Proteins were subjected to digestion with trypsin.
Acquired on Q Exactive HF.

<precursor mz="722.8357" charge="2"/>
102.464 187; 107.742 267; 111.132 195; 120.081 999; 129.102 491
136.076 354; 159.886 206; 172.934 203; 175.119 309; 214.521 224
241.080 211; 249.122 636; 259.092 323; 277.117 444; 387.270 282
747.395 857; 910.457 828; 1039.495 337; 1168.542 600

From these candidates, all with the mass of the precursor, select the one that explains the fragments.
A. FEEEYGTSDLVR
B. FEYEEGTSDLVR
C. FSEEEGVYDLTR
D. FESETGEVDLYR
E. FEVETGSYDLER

A; FEEEYGTSDLVR. The b and y ion matches total 7 for A, 5 for B, 1 for C, 3 for D and 3 for E.

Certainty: confident
Peak labels:
y1 +R 175.119
y3 +LV 387.270
y7 747.395
y8 +Y 910.457
y9 +E 1039.495
y10 +E 1168.542
b2 +FE 277.117
a2 249.122
int EE-H2O 241.080
int EE 259.092
Imm-F 120.081
Imm-Y 136.076